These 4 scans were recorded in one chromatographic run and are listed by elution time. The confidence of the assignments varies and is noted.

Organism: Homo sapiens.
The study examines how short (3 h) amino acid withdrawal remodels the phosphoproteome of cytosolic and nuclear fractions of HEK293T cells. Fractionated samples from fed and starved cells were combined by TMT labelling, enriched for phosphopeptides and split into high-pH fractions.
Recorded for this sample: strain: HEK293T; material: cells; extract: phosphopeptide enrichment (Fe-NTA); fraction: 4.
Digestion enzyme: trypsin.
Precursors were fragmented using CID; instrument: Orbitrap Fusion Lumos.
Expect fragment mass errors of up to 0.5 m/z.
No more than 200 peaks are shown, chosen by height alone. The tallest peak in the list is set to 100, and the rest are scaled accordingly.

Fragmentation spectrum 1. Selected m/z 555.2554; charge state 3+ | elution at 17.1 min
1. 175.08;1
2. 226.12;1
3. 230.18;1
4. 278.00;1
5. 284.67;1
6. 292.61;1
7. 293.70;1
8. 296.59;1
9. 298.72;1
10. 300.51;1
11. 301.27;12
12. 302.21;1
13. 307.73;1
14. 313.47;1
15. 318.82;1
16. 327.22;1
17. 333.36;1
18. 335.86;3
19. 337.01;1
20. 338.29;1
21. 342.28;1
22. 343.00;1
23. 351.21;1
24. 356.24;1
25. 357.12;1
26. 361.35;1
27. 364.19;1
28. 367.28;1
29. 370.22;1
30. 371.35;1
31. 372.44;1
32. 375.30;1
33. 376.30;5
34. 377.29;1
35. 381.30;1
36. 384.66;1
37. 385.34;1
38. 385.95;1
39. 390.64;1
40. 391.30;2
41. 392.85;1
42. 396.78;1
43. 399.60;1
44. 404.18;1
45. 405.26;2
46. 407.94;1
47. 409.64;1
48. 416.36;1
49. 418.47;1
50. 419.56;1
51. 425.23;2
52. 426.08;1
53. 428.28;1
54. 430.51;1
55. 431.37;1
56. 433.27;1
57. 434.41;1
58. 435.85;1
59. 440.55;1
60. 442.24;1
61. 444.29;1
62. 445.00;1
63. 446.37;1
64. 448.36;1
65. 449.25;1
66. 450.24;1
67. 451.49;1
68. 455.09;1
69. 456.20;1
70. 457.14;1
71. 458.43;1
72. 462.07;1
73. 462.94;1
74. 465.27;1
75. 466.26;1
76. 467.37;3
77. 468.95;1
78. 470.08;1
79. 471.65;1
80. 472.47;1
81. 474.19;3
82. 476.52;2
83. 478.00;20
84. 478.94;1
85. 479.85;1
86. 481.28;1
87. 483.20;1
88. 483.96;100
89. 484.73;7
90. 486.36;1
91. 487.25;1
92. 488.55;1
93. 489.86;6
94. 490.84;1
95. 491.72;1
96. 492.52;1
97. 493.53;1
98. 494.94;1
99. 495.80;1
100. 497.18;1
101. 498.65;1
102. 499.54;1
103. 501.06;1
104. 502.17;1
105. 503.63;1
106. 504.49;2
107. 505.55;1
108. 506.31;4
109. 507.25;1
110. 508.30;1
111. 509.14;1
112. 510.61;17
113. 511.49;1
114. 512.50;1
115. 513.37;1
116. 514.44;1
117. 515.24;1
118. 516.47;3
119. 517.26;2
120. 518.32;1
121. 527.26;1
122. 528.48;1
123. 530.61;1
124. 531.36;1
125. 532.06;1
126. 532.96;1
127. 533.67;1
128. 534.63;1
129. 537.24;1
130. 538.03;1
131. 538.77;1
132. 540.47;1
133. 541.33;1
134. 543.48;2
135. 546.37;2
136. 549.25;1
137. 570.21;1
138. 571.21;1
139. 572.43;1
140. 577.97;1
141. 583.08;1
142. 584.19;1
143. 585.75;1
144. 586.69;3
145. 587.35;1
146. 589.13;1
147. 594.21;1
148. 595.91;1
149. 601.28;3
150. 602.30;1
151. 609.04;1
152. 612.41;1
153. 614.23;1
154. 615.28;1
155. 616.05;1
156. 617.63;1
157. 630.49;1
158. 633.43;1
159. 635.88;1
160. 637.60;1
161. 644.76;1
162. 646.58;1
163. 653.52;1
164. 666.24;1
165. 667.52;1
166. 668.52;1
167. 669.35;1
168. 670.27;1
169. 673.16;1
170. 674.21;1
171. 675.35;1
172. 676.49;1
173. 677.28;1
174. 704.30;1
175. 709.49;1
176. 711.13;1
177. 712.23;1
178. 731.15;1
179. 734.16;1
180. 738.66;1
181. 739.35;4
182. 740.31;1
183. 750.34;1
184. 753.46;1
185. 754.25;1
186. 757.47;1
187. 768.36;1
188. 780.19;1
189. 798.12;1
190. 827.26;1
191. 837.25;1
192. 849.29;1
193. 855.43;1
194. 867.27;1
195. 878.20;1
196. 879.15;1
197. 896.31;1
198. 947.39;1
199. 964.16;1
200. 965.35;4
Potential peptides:
1. (+229.16)-MSS(+79.97)PPSS(+79.97)PQK(+229.16): low
2. (+229.16)-MS(+79.97)SPPSS(+79.97)PQK(+229.16): low
Source protein: Fibronectin type-III domain-containing protein 3A (FNDC3A, Q9Y2H6)
Location: 201-210
Marked peaks, assuming the first: y1 +K(+229.16) at 376.30; y3 +PQ at 601.28; y3(2+) at 301.27; y4-H3PO4(2+) at 335.86; y7-H2O(2+) at 516.47; b7-H3PO4 at 965.35; y1 isotope at 377.29; y3 isotope at 602.30

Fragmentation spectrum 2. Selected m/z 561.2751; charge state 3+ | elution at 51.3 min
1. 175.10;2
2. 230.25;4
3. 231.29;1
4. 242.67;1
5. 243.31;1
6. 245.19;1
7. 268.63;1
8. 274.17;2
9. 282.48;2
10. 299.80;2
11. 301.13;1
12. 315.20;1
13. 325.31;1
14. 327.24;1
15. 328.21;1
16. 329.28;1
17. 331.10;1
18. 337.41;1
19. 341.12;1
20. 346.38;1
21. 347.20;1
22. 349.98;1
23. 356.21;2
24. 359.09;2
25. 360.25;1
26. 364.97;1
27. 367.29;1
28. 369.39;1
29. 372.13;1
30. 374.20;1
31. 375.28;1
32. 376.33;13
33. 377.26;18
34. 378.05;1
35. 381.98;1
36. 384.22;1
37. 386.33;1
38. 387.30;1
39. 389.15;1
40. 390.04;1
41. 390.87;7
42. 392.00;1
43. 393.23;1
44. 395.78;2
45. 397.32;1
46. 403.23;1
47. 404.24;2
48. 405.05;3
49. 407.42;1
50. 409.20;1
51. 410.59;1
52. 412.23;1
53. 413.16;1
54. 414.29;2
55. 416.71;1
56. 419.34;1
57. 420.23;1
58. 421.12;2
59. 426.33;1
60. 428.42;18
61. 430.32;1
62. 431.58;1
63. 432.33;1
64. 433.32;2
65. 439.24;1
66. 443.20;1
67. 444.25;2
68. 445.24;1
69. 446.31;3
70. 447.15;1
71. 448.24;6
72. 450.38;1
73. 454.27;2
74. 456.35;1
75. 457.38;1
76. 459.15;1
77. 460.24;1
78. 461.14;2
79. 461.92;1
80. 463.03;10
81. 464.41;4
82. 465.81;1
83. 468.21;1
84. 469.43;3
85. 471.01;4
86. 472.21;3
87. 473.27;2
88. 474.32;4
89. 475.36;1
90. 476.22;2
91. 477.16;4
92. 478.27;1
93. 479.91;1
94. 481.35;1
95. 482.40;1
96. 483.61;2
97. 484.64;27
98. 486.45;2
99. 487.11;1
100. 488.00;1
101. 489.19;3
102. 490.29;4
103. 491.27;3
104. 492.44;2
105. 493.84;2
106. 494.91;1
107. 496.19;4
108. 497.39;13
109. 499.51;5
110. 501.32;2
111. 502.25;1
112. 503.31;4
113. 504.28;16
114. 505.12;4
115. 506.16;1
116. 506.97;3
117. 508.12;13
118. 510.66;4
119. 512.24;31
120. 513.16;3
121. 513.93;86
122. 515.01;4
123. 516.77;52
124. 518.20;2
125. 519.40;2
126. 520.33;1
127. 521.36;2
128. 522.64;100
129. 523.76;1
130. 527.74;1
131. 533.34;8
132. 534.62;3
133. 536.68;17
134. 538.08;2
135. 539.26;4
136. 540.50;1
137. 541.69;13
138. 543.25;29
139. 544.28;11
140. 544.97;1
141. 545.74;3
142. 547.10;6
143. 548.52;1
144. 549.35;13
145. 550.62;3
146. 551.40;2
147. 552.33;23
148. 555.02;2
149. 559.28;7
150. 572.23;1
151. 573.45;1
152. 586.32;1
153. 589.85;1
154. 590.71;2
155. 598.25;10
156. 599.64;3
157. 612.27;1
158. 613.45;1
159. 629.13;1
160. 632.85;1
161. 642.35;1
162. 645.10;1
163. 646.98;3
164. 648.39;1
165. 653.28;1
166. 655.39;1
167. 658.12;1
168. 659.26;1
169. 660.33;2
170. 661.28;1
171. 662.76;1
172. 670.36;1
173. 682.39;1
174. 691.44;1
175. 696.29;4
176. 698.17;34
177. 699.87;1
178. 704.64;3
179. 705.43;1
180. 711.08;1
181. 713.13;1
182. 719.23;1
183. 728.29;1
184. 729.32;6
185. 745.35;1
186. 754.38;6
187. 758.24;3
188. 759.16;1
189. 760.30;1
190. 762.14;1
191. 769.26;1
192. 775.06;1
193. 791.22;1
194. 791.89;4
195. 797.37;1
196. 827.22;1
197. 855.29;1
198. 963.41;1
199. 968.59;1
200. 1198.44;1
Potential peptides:
1. (+229.16)-ELSTS(+79.97)PC(+57.02)NPIVR: moderate
Marked peaks: y1 +R at 175.10; y2 +V at 274.17; y5 +NPI at 598.25; y6 +C(+57.02) at 758.24; y7(2+) +P at 428.42; b11(2+) at 754.38; b5-H3PO4 at 729.32; b7-H3PO4(2+) at 493.84; b6(2+) or y8-H3PO4(2+) at 463.03; y6 isotope at 759.16

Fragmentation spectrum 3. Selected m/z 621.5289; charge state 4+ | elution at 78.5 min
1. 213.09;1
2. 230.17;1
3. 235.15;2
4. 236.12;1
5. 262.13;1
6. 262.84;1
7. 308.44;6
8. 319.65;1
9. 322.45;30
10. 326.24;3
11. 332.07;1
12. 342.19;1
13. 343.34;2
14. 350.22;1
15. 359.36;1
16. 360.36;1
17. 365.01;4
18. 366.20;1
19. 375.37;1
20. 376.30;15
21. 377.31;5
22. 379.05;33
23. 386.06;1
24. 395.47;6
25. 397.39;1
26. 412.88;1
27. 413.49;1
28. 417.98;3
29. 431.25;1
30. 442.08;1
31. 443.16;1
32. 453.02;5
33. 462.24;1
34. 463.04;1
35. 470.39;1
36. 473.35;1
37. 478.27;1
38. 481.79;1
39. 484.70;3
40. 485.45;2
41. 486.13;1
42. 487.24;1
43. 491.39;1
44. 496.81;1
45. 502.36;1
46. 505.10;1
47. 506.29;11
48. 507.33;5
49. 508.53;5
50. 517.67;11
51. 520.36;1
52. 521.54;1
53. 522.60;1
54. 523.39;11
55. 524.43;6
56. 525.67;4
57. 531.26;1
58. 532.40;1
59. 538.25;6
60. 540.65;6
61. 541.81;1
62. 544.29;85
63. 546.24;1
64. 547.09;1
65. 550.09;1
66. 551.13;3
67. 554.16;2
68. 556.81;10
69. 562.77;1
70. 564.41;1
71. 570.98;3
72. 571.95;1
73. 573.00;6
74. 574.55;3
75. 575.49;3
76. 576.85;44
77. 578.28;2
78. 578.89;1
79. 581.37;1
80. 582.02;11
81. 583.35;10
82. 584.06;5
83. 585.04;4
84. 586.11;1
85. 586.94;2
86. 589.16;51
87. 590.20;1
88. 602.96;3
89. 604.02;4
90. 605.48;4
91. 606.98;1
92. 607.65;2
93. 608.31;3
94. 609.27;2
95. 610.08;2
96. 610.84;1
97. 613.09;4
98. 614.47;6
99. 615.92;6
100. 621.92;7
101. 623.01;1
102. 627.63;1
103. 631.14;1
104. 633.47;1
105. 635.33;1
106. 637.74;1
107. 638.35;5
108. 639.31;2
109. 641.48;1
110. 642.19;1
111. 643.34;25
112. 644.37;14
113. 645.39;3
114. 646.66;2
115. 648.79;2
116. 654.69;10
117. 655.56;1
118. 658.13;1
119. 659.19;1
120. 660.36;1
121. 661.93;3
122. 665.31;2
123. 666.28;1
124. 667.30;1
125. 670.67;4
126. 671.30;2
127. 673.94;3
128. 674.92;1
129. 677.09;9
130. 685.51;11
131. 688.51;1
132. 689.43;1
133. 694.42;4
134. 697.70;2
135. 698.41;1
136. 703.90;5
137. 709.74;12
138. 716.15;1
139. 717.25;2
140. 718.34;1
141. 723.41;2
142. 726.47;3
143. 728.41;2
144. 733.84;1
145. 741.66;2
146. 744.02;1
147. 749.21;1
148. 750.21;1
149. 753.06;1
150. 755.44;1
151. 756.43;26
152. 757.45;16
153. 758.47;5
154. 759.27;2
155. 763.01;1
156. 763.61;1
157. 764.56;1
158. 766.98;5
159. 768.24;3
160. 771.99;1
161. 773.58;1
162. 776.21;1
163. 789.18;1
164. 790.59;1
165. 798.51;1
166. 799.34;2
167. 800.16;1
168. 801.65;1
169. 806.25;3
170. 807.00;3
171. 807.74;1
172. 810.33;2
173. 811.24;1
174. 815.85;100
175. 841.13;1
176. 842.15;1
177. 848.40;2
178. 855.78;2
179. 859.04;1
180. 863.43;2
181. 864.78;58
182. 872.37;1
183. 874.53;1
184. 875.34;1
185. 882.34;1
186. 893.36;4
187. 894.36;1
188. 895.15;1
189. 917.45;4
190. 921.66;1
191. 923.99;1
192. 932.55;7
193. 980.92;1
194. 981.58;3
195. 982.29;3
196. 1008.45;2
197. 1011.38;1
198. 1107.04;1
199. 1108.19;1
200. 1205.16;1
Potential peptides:
1. (+229.16)-ETGWASFSEFTS(+79.97)SLS(+79.97)TK(+229.16): very low
2. (+229.16)-ETGWASFSEFTSS(+79.97)LS(+79.97)TK(+229.16): very low
3. (+229.16)-ETGWASFS(+79.97)EFTSSLS(+79.97)TK(+229.16): very low
4. (+229.16)-ETGWASFS(+79.97)EFTSSLST(+79.97)K(+229.16): very low
Marked peaks, assuming the first: y1 +K(+229.16) at 376.30; y6(2+) at 506.29; y7(2+) +T at 556.81; b4-H2O at 685.51; b5-H2O at 756.43; y1 isotope at 377.31

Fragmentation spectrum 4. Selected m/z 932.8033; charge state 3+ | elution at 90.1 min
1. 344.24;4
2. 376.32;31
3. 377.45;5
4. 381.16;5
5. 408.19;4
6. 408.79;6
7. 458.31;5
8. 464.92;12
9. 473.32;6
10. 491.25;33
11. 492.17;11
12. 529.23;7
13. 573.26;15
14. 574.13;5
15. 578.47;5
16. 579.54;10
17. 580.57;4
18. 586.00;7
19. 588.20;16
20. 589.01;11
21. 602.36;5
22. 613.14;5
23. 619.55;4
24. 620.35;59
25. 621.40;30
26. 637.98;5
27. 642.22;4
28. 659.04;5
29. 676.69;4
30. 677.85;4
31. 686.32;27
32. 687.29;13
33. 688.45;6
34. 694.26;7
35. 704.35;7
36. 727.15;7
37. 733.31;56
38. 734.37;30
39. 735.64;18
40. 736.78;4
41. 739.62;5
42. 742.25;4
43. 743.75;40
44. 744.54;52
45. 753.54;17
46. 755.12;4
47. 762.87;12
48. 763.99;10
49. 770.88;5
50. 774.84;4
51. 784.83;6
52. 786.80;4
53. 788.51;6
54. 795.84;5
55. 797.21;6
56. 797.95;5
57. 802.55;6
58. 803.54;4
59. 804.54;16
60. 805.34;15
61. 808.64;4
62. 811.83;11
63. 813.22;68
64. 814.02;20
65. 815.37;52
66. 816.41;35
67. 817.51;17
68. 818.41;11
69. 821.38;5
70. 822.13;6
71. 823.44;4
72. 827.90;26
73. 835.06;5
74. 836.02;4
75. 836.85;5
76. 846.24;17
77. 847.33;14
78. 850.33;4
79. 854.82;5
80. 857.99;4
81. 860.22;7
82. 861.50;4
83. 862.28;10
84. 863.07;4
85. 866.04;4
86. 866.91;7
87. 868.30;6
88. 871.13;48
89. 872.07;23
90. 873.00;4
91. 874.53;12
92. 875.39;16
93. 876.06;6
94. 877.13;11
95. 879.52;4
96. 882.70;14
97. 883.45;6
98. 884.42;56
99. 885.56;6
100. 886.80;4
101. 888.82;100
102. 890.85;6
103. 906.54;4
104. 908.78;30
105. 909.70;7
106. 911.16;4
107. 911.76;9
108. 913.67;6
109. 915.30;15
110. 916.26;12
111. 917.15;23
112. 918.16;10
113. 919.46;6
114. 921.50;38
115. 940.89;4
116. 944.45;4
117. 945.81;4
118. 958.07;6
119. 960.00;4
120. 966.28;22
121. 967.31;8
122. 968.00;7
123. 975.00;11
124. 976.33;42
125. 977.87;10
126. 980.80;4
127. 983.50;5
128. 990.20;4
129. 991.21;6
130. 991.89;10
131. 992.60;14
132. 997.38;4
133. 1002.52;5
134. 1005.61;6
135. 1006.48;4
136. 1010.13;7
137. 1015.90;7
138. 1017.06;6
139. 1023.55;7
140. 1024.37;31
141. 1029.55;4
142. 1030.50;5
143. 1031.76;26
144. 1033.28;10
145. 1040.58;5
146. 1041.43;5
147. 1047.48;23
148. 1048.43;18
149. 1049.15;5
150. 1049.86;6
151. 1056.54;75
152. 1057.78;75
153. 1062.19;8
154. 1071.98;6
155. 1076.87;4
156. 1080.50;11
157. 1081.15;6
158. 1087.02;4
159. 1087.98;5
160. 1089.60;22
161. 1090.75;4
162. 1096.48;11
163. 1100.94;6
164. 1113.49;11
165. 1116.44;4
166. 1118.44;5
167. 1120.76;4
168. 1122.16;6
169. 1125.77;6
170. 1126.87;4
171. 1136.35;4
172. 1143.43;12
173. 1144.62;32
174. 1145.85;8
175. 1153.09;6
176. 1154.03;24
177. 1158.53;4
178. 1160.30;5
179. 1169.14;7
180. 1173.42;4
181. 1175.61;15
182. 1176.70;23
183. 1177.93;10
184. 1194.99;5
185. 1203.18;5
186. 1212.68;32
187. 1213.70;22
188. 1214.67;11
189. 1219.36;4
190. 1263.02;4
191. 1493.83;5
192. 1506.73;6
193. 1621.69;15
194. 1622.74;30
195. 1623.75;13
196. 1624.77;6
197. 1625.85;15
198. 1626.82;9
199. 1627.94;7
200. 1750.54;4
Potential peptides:
1. (+229.16)-NTQIELQSS(+79.97)PDVQNSLLEDK(+229.16): high
2. (+229.16)-NTQIELQS(+79.97)SPDVQNSLLEDK(+229.16): very low
Calculated mass: 2795.3996 Da
Error: -4.1 ppm
Bonds covered: 16 of 19
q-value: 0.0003
Source protein: Protein TASOR (TASOR, Q9UK61)
Location: 1544-1563
Marked peaks, assuming the first: y1 +K(+229.16) at 376.32; y2 +D at 491.25; y3 +E at 620.35; y4 +L at 733.31; y7 +NSL at 1047.48; y8 +Q at 1175.61; y11(2+) +PDV at 743.75; y12(2+) +S(+79.97) at 827.90; y13(2+) +S at 871.13; y15(2+) +LQ at 991.89; y18(2+) +QIE at 1176.70; b1 +(+229.16)-N at 344.24; b3 +TQ at 573.26; b4 +I at 686.32; b5 +E at 815.37; b6(2+) +L at 464.92; b7 +Q at 1056.54; b8 +S at 1143.43; b12 at 1621.69; b12(2+) at 811.83; b13(2+) +Q at 875.39; b15(2+) +NS at 976.33; b18(2+) +LLE at 1154.03; y7-H2O at 1029.55; b9-H3PO4 at 1212.68; b12-H3PO4(2+) at 762.87; b18-H2O(2+) at 1144.62; y1 isotope at 377.45; y2 isotope at 492.17; b3 isotope at 574.13; y3 isotope at 621.40; b4 isotope at 687.29; y4 isotope at 734.37; b5 isotope at 816.41; y7 isotope at 1048.43; b9-H3PO4 isotope at 1213.70